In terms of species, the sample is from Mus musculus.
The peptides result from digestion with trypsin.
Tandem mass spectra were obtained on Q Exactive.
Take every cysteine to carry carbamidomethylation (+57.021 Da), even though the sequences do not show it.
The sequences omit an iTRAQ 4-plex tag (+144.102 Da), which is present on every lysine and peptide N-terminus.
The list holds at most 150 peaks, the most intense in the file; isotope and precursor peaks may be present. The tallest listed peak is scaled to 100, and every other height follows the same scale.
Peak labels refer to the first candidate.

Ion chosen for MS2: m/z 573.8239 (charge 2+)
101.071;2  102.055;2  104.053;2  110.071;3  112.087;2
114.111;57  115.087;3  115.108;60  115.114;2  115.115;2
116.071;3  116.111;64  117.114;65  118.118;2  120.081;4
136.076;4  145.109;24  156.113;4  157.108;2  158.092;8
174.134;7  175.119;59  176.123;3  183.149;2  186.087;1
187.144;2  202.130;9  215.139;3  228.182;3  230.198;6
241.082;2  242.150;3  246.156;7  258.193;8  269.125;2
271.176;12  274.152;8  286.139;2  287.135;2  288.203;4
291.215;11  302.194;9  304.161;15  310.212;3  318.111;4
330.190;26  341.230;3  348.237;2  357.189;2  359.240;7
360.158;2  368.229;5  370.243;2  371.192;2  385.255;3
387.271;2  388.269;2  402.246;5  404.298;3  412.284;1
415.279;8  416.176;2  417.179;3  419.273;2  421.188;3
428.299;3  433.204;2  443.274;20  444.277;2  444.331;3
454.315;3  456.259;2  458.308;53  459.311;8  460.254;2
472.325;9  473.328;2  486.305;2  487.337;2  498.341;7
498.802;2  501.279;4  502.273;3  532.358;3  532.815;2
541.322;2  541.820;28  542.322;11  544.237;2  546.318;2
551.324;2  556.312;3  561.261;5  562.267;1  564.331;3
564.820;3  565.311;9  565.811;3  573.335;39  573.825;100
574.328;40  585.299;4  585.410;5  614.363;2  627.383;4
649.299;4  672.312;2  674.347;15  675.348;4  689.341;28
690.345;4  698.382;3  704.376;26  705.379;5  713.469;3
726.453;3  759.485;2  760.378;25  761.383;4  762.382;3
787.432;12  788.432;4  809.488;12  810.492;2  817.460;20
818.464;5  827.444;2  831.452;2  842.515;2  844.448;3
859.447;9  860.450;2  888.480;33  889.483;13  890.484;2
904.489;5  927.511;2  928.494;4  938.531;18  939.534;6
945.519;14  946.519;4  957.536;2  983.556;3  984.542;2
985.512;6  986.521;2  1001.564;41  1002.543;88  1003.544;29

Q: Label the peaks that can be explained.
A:
- 573.825: precursor^2
- 117.114: tag reporter
- 116.111: tag reporter
- 115.108: tag reporter
- 175.119: y1
- 114.111: tag reporter
- 458.308: y4
- 574.328: precursor^2+i
- 689.341: b5
- 330.190: b2
- 704.376: y6
- 760.378: b6
- 145.109: whole tag
- 443.274: b3
- 817.460: y7
- 945.519: y8
- 271.176: y2-NH3
- 859.447: b7
- 302.194: a2
- 565.311: precursor-NH3^2
- 202.130: b1
- 158.092: y1-NH3
- 459.311: y4+i
- 415.279: a3
- 174.134: a1
- 705.379: y6+i
- 818.464: y7+i
- 946.519: y8+i
- 318.111: int. MDA
- 690.345: b5+i
- 761.383: b6+i
- 928.494: y8-NH3
- 288.203: y2
- 417.179: int. MDAV
- 242.150: int. QI
- 176.123: y1+i
- 762.382: b6+2i
- 565.811: precursor-NH3^2+i
- 564.820: precursor-H2O^2
- 672.312: b5-NH3
- 831.452: a7
- 927.511: y8-H2O
- 286.139: int. DAV
- 101.071: imm. Q
- 115.115: tag reporter
- 860.450: b7+i
- 115.114: tag reporter
- 387.271: y3
- 157.108: y1-H2O
- 104.053: imm. M
- 360.158: int. IMD
- 370.243: y3-NH3
- 444.277: b3+i
- 118.118: tag reporter+i
- 112.087: imm. R-NH3

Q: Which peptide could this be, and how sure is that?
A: GQIMDAVIR [high]

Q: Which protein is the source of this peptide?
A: Catechol O-methyltransferase (Comt, O88587), residues 90 to 98.

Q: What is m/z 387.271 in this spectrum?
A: The ion y3 gives the peak at m/z 387.271; it corresponds to the last 3 residues (VIR), charge 1+.

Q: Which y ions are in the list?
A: y1, y2, y3, y4, y6, y7 and y8.